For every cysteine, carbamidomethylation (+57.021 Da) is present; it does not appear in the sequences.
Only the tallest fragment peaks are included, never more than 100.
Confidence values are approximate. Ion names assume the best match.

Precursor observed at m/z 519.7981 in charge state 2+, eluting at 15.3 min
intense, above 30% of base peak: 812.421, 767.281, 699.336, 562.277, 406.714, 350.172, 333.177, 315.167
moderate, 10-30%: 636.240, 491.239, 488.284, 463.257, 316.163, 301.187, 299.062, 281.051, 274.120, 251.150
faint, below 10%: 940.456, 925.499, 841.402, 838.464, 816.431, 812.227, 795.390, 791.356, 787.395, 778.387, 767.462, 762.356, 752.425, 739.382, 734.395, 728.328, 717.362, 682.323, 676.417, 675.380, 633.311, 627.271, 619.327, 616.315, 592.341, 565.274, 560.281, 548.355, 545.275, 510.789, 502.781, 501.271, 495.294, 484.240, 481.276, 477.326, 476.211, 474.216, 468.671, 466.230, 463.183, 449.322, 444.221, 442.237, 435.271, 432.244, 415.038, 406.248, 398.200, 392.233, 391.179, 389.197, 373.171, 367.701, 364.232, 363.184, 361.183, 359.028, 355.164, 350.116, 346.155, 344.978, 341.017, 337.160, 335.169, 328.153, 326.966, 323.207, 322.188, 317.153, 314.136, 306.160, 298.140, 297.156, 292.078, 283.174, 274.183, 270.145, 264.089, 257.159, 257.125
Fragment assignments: [(306.160, "y2"), (363.184, "y3"), (491.239, "y4"), (562.277, "y5"), (699.336, "y6"), (350.172, "y6^2"), (812.421, "y7"), (406.714, "y7^2"), (925.499, "y8"), (463.257, "y8^2"), (477.326, "b4"), (548.355, "b5"), (676.417, "b6"), (346.155, "y3-17"), (474.216, "y4-17"), (795.390, "y7-17"), (398.200, "y7-17^2"), (449.322, "a4"), (510.789, "precursor-18^2"), (257.125, "int(AQG)"), (322.188, "int(LHA)"), (337.160, "int(HAQ)"), (364.232, "int(ILH)"), (435.271, "int(ILHA)")]
Call: LILHAQGMR
Estimated confidence: 99%
Runners-up: -
Modified residues: none
Chemical formula: C45H79N15O11S
Explained intensity: 40%
Cleavages seen: 7 of 8
Source protein: Inositol-1-monophosphatase (suhB, Q1DB15)
Measured neutral mass: 1037.582 Da

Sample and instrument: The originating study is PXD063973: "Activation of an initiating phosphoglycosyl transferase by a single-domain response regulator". In terms of species, the sample is from Myxococcus xanthus DK 1622. The study asks how the phosphorylated single-domain response regulator EpsW activates exopolysaccharide biosynthesis in Myxococcus xanthus. It compares whole-cell proteomes of an epsW deletion mutant and wild type, and uses MiniTurbo proximity labelling (mTurbo-EpsW versus an sfGFP-mTurbo control) in wild type, difE and difD difG mutant backgrounds to find EpsW interaction partners. Experimental condition: strain: DK1622 background; material: cells. Proteins were subjected to digestion with trypsin. Precursors were fragmented using HCD; instrument: Orbitrap Exploris 480.